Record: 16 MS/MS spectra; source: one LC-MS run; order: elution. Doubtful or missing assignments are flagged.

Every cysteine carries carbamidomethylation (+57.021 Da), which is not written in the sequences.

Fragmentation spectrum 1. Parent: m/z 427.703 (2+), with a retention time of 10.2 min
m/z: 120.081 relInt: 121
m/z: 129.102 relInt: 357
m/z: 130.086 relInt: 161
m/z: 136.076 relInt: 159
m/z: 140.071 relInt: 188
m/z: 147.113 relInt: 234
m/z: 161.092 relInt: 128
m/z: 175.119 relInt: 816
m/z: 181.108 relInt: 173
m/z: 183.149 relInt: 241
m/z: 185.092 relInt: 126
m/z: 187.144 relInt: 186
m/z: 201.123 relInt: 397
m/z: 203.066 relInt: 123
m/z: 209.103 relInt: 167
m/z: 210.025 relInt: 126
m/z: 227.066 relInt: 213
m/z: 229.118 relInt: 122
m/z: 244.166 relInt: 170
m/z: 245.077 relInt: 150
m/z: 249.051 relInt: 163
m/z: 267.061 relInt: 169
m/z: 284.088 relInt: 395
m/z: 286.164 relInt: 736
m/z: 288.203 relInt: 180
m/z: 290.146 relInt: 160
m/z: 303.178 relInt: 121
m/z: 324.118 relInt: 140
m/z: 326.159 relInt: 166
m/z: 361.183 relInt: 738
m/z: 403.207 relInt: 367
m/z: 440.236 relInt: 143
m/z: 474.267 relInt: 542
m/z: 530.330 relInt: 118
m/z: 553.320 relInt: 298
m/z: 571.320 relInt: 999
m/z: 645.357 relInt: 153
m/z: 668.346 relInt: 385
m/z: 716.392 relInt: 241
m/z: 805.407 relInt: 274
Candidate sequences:
* GQ[-17.0265]DPLADR [favoured]
Fragment annotation:
y5: 571.320
y1: 175.119
y3: 361.183
y5²⁺: 286.164
y4: 474.267
b3: 284.088
int(Q[-17.0265]D): 227.066
b3-NH3: 267.061
y2: 290.146
int(Q[-17.0265]DP): 324.118

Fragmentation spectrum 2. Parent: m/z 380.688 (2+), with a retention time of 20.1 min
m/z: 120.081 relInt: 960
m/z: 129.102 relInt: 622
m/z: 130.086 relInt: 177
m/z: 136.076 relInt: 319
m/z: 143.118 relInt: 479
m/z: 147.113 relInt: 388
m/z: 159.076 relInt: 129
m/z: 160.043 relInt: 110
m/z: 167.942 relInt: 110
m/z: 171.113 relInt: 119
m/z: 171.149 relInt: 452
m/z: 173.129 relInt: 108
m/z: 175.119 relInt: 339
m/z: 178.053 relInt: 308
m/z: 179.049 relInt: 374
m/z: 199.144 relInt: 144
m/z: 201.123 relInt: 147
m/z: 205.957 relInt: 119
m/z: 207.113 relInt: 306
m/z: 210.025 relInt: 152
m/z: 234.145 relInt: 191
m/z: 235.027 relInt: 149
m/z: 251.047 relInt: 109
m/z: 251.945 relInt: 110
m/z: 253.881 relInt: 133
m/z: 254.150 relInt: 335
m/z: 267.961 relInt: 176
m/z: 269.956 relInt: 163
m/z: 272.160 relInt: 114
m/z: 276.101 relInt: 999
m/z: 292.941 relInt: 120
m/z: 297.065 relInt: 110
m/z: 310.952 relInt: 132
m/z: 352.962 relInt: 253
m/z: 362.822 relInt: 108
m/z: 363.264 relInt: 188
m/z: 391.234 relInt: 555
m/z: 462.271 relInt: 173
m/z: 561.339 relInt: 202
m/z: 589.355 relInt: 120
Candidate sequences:
* ASLVNPC [probable]
Fragment annotation:
y2: 276.101
y1: 179.049
b3-H2O: 254.150
b2: 159.076
b3: 272.160

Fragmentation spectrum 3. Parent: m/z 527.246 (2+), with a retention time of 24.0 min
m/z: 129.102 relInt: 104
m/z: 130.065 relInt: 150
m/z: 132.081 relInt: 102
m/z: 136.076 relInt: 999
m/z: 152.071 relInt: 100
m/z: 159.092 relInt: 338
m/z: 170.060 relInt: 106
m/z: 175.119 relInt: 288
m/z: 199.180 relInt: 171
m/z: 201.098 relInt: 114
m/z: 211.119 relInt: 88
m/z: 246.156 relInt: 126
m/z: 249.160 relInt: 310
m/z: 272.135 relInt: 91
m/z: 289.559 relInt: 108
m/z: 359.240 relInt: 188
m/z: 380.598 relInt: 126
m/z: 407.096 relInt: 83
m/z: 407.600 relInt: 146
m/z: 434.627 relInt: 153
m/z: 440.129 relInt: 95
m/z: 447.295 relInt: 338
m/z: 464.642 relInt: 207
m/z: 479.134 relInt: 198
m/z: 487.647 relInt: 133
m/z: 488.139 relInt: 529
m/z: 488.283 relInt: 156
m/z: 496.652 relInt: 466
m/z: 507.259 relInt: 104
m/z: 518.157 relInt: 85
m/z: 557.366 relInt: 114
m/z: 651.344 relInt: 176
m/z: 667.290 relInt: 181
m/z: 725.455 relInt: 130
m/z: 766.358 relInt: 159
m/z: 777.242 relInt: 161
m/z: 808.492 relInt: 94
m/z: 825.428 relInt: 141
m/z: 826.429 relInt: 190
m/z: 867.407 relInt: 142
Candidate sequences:
* WTVCSCLK [probable]
Fragment annotation:
immonium W: 159.092
y5: 667.290
y6: 766.358
y7: 867.407
y1-H2O: 129.102
y4: 507.259

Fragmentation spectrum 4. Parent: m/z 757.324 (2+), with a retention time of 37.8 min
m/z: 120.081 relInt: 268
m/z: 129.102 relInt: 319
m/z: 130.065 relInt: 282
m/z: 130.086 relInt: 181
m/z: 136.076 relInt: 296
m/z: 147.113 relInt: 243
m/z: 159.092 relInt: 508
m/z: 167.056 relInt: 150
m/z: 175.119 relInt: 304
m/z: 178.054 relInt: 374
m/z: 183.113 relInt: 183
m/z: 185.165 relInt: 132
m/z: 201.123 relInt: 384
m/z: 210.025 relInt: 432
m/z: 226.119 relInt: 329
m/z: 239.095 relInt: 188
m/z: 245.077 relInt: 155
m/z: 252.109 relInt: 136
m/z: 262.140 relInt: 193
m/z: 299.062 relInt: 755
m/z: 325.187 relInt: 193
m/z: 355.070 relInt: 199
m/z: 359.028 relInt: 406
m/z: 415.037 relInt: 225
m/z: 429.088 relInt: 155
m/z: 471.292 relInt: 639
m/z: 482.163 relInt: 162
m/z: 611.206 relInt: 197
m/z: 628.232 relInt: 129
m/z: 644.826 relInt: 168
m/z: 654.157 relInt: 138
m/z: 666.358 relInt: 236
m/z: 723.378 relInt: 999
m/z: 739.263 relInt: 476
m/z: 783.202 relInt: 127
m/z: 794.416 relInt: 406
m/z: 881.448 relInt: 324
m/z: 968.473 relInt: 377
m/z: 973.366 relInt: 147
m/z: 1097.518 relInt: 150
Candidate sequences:
* VNEEEEFIPQVK with an iron(III) ion in place of three protons (+52.911 Da); the site is not settled [uncertain]
Fragment annotation:
y4: 471.292
y1-H2O: 129.102
immonium F: 120.081
y1: 147.113
y1-NH3: 130.086
b5: 654.157
b6: 783.202

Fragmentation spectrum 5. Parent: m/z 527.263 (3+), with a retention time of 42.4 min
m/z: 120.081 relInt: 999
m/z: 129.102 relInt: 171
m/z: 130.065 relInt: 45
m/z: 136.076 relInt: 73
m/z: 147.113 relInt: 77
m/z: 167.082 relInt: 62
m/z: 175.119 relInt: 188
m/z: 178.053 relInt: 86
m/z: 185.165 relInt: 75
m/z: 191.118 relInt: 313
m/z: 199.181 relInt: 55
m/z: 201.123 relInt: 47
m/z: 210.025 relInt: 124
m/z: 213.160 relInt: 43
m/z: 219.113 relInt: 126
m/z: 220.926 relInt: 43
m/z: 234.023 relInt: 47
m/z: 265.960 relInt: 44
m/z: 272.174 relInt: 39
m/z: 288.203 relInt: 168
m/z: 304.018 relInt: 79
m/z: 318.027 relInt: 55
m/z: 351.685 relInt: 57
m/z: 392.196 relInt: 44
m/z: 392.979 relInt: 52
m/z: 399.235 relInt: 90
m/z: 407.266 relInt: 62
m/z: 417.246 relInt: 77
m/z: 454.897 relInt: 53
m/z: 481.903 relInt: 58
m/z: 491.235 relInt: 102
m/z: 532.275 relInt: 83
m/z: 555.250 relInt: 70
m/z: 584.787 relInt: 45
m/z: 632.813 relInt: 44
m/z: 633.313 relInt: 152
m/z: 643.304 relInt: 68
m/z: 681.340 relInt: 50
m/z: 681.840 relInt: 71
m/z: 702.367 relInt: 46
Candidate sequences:
* FAPPLVIKEDELR plus an iron(III) ion in place of three protons (+52.911 Da), site not determined [probable]
Fragment annotation:
immonium F: 120.081
a2: 191.118
y1: 175.119
y2: 288.203
b2: 219.113
y3-H2O: 399.235
y4: 532.275
y3: 417.246
int(LV-CO): 185.165
y11²⁺ 13C: 681.840
int(PPLV): 407.266
y11²⁺: 681.340
y10²⁺: 632.813
int(LV): 213.160

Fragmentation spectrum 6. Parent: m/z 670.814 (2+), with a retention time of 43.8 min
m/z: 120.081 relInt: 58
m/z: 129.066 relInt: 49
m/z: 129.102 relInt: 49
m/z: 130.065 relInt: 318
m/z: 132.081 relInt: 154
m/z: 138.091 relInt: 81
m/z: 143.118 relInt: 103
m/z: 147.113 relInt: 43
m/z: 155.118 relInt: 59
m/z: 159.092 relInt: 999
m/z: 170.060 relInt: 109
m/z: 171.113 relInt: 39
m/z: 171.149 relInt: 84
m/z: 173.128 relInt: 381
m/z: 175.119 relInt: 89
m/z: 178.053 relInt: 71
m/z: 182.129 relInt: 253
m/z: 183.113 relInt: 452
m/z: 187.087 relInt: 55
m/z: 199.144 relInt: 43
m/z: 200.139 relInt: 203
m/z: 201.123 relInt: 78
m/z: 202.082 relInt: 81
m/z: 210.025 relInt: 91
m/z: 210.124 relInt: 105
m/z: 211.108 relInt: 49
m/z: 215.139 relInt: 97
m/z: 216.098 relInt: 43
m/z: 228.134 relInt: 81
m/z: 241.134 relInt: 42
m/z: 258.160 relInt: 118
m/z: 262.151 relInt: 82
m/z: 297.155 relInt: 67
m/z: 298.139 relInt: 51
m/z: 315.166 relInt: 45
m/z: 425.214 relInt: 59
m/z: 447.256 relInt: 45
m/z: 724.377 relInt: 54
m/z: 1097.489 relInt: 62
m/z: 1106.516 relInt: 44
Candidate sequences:
* EIEDEWLYSR picked at isotope +1 [favoured]
Fragment annotation:
immonium W: 159.092
a2: 215.139
y1: 175.119
y2: 262.151
y8: 1097.489
y3: 425.214
y5: 724.377

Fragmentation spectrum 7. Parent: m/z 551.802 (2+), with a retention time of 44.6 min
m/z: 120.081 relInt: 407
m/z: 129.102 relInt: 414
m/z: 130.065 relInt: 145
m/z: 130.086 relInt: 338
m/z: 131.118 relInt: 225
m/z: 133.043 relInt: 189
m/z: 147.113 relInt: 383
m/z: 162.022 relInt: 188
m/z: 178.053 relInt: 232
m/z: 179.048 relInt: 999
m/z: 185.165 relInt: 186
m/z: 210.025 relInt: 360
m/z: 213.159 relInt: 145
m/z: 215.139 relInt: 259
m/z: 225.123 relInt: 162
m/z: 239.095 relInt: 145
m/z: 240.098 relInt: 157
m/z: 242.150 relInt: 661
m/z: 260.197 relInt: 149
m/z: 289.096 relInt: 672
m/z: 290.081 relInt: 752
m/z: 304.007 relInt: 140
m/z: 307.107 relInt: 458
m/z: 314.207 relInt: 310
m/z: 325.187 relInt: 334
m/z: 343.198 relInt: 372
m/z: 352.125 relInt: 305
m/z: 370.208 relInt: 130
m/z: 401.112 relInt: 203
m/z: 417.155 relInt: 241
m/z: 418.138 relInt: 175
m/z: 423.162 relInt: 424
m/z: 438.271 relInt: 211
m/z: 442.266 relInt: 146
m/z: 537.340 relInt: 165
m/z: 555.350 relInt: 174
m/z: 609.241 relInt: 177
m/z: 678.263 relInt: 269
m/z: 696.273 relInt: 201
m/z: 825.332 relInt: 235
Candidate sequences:
* LQTLVLQQC [secure]
Fragment annotation:
y1: 179.048
y2-NH3: 290.081
y2-H2O: 289.096
b2: 242.150
y2: 307.107
b3: 343.198
b3-H2O: 325.187
int(TLV): 314.207
y3-H2O: 417.155
b4-H2O: 438.271
immonium C(cam): 133.043
y3-NH3: 418.138
b5: 555.350
b5-H2O: 537.340
b2-NH3: 225.123
int(QTLV): 442.266
int(LQQ): 370.208

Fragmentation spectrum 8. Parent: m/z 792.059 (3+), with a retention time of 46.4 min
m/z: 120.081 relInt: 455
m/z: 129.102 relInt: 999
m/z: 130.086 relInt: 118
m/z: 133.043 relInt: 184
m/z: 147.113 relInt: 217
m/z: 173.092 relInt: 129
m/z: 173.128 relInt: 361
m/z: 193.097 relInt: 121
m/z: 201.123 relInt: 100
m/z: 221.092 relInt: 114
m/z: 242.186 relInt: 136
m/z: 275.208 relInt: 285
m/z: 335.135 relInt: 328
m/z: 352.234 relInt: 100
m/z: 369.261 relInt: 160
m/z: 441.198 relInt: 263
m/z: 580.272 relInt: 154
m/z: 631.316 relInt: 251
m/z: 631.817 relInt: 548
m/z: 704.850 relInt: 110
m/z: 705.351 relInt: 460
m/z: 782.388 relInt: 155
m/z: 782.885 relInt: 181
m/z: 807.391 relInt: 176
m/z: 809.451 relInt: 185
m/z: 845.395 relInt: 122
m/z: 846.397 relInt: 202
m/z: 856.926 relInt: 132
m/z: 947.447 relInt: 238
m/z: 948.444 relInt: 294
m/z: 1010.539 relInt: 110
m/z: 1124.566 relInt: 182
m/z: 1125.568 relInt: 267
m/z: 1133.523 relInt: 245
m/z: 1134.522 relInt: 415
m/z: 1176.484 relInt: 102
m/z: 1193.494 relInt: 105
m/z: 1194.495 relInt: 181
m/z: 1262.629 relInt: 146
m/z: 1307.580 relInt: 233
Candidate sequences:
* SICSTLVTNENLHELDLSNSK [uncertain]
Fragment annotation:
y1-H2O: 129.102
a2: 173.128
y1: 147.113
immonium C(cam): 133.043
y14²⁺: 807.391
y15²⁺: 856.926
y1-NH3: 130.086
b2: 201.123

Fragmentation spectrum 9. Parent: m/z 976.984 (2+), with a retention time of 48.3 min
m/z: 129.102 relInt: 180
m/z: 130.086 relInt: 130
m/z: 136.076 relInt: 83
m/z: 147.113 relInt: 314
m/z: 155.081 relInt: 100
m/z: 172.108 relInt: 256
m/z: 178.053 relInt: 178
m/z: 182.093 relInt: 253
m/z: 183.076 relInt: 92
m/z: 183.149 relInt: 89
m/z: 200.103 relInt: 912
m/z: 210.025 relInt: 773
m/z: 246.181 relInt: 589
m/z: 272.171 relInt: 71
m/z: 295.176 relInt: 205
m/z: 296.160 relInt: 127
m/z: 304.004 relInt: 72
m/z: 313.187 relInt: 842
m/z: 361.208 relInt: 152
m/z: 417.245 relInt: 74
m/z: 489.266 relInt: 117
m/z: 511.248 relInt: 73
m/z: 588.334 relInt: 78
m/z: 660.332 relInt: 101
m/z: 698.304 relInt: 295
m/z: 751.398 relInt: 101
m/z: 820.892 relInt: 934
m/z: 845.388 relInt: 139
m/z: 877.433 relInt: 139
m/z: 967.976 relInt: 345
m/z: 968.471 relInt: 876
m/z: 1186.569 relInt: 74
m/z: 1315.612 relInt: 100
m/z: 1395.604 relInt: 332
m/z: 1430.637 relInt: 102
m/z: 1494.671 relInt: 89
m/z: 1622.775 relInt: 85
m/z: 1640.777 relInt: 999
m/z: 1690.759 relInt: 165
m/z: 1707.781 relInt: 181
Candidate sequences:
* QAIPLDENEGIYVQDVK, carrying a sodium ion in place of a proton (+21.982 Da) at an undetermined site [probable]
Fragment annotation:
y14: 1640.777
y14²⁺: 820.892
b2: 200.103
precursor-NH3²⁺: 968.471
b3: 313.187
y2: 246.181
precursor-H2O²⁺: 967.976
y1: 147.113
a2: 172.108
b2-H2O: 182.093
b3-H2O: 295.176
b15: 1707.781
y1-H2O: 129.102
b15-NH3: 1690.759
y3: 361.208
y15²⁺: 877.433
y1-NH3: 130.086
b3-NH3: 296.160
y4: 489.266
y12: 1430.637
y6: 751.398
y11: 1315.612
b2-NH3: 183.076
y14-H2O: 1622.775
immonium Y: 136.076
y5: 588.334
y10: 1186.569

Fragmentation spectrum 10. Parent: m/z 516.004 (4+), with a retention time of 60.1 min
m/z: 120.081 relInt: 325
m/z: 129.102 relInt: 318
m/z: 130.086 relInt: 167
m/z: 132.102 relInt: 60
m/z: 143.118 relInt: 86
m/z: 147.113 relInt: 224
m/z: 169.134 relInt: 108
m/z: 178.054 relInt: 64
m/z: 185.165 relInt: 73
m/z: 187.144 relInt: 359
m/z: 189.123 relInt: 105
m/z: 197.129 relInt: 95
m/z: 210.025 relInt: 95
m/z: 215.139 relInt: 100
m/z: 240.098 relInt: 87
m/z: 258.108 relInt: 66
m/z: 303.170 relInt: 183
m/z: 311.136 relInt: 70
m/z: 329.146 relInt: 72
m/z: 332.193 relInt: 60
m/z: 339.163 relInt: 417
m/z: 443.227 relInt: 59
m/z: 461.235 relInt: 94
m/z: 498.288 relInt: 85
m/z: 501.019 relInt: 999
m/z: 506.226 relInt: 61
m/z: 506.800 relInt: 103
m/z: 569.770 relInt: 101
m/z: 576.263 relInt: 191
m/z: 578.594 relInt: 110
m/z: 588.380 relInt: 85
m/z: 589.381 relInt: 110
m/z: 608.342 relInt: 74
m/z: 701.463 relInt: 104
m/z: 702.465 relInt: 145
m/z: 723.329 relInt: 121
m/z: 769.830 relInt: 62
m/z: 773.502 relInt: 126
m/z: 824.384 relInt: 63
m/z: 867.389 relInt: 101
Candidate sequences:
* ITLPVDFVTADKFDENAK and a calcium ion in place of two protons (+37.947 Da), position not fixed by the fragments [probable]
Fragment annotation:
a2: 187.144
immonium F: 120.081
y1-H2O: 129.102
y1: 147.113
y5: 576.263
y1-NH3: 130.086
y6: 723.329
y15³⁺: 578.594
y10²⁺: 569.770
y15²⁺: 867.389
b2: 215.139
b2-H2O: 197.129
y4: 461.235
b7: 824.384
int(DKFD): 506.226
y3: 332.193
y4-H2O: 443.227

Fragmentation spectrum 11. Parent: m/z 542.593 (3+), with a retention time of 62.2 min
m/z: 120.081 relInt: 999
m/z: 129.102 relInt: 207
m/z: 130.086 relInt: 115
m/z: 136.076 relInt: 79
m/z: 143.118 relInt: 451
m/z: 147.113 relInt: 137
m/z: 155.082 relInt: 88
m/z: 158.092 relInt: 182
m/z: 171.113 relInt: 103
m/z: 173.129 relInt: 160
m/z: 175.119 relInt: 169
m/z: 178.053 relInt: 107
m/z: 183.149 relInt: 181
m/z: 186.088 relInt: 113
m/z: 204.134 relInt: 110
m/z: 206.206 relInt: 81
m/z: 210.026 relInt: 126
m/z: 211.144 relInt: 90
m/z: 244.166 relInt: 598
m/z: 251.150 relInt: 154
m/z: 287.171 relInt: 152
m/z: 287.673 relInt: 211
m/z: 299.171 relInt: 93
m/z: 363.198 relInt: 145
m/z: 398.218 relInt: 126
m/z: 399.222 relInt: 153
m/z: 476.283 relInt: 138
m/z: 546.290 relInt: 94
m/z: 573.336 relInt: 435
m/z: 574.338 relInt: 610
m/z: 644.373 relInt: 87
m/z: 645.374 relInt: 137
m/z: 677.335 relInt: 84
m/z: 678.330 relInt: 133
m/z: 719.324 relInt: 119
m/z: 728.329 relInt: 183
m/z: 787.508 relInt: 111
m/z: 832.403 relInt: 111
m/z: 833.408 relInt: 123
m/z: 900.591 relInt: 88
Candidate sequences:
* GLSDELVLVDVDEGK, carrying a calcium ion in place of two protons (+37.947 Da) at an undetermined site [outside chance]
Fragment annotation:
a2: 143.118
y1-H2O: 129.102
y13²⁺: 728.329
y1: 147.113
y13-H2O²⁺: 719.324
y1-NH3: 130.086
y2: 204.134
b2: 171.113

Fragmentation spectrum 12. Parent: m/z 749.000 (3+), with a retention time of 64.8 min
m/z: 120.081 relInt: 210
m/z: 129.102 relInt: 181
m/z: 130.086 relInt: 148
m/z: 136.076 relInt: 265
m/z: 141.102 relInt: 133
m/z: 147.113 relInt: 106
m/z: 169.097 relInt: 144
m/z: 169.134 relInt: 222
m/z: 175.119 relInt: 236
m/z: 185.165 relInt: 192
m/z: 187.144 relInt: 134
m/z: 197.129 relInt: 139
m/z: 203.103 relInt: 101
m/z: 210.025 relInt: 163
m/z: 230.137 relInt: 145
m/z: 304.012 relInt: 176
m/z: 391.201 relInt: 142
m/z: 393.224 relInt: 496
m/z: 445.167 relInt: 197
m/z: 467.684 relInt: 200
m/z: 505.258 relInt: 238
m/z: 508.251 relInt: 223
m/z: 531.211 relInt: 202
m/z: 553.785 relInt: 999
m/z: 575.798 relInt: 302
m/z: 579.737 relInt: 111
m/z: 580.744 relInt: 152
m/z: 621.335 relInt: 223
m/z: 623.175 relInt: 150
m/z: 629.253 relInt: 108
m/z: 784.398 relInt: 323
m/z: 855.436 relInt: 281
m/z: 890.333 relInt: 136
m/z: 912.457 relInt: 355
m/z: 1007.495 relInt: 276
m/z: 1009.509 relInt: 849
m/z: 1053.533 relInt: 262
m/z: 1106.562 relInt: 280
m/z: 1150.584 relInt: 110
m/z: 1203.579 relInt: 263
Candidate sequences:
* VPADTEVVCAPPTAYIDFAR with an iron(III) ion in place of three protons (+52.911 Da); the site is not settled [uncertain]
Fragment annotation:
y3: 393.224
y6: 784.398
y10²⁺: 575.798
y7: 855.436
immonium Y: 136.076
y9: 1053.533
y1: 175.119
y5: 621.335
y4: 508.251
a2: 169.134
immonium F: 120.081
b2: 197.129
y10: 1150.584

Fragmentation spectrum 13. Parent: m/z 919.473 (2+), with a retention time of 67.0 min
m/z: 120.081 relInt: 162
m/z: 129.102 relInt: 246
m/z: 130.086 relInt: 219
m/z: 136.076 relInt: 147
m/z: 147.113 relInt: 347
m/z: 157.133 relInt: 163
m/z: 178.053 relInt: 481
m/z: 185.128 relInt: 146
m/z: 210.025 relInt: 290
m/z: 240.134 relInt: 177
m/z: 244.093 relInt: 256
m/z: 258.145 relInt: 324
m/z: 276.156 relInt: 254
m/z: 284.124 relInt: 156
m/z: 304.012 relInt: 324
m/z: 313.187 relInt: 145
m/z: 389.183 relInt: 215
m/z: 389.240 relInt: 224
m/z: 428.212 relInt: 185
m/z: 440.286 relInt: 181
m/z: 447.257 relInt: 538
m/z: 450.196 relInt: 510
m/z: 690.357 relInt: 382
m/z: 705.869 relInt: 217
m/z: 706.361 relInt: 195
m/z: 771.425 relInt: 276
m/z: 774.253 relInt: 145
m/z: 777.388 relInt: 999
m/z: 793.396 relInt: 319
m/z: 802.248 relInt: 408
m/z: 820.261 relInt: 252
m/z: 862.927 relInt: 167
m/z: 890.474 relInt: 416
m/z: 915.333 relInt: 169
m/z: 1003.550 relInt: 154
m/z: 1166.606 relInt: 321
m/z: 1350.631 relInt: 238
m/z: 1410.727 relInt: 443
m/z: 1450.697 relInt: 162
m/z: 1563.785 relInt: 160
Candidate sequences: unidentified

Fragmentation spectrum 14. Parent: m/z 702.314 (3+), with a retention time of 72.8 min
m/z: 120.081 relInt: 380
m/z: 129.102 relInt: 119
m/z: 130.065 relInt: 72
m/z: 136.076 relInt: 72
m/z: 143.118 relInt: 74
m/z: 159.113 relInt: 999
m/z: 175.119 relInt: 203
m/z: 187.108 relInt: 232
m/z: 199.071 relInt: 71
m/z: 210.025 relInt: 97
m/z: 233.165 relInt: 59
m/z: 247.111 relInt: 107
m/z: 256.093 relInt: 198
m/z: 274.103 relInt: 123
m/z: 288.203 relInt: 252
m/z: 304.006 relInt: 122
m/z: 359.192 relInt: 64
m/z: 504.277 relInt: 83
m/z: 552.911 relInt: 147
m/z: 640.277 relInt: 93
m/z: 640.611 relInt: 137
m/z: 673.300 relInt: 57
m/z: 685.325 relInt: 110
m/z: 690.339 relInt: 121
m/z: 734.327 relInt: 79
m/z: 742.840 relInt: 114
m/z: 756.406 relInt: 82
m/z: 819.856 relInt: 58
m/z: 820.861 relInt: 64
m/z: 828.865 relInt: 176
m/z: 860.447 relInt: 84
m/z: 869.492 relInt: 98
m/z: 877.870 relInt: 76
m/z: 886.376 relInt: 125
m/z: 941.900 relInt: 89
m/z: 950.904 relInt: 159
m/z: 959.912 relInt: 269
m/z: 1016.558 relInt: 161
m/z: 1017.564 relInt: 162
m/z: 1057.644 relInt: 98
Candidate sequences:
* SVFDGDDLMVQGLGESELR + a potassium ion in place of a proton (+37.956 Da) (site open) [probable]
Fragment annotation:
a2: 159.113
immonium F: 120.081
y17²⁺: 959.912
y2: 288.203
b2: 187.108
y1: 175.119
int(GES-H2O): 256.093
y15²⁺: 828.865
y17-H2O²⁺: 950.904
y17³⁺ 13C: 640.611
y16²⁺: 886.376
int(GES): 274.103
y6: 690.339
y13²⁺: 742.840
y17³⁺: 640.277
y8: 860.447
y4: 504.277
y13-NH3²⁺: 734.327
y16-NH3²⁺: 877.870
y15-H2O²⁺: 819.856
y18³⁺: 673.300

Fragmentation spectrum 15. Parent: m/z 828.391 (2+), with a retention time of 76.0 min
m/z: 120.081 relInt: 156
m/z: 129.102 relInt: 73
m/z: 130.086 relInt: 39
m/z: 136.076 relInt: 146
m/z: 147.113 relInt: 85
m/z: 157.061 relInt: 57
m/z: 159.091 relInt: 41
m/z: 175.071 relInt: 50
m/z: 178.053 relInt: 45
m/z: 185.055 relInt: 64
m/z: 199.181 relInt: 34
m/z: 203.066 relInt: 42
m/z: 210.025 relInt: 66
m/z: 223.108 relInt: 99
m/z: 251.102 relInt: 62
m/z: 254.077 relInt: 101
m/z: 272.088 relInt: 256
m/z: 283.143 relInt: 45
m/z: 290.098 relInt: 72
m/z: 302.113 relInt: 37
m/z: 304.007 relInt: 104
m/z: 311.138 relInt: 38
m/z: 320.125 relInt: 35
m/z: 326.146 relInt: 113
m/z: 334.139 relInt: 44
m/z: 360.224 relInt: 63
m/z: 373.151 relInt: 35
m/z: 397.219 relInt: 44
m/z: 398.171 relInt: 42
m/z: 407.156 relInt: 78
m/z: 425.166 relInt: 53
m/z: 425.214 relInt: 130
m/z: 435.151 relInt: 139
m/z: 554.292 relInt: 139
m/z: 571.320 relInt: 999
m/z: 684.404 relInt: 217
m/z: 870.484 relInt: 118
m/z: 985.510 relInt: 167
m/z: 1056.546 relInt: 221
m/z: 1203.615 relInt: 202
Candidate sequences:
* N[+0.9840]SSYFADWLPNNVK [secure]
Fragment annotation:
y5: 571.320
b3-H2O: 272.088
y9: 1056.546
y6: 684.404
y10: 1203.615
y8: 985.510
immonium F: 120.081
immonium Y: 136.076
y5-NH3: 554.292
b4-H2O: 435.151
int(PNNV): 425.214
y7: 870.484
int(PNN): 326.146
int(SY-CO): 223.108
y1: 147.113
y1-H2O: 129.102
b3: 290.098
b2-H2O: 185.055
y3: 360.224
int(SY): 251.102
a2: 175.071
int(YF-CO): 283.143
int(FAD): 334.139
b2: 203.066
int(SYF): 398.171
immonium W: 159.091
y1-NH3: 130.086
int(YF): 311.138
int(DW): 302.113
int(ADW): 373.151

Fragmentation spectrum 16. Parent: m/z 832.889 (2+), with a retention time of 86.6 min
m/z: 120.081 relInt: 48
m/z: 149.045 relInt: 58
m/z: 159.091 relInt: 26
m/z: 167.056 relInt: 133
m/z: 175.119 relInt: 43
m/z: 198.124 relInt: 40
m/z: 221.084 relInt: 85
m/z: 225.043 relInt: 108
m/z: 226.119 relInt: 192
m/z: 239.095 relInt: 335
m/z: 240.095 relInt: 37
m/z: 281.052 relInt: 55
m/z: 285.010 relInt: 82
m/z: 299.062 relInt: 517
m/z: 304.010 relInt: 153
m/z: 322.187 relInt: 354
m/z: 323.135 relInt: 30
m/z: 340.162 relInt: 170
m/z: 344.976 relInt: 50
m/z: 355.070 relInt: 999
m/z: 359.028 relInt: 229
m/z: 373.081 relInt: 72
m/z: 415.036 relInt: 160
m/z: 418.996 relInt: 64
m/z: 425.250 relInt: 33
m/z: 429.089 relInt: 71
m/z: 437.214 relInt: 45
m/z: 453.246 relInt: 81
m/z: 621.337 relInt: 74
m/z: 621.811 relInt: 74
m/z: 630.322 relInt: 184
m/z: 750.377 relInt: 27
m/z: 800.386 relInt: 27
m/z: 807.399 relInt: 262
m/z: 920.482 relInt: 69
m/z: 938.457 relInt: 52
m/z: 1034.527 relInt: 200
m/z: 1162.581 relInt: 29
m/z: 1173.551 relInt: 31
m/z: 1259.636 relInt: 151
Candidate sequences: no reliable match

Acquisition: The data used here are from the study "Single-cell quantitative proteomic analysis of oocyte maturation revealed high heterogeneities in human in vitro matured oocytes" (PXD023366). The sample originates from Homo sapiens. Experimental condition: material: oocyte (single cell); time: metaphase II; treatment: in vitro maturation. Peptides were produced with trypsin as the protease. Instrument: Q Exactive HF; fragmentation: HCD.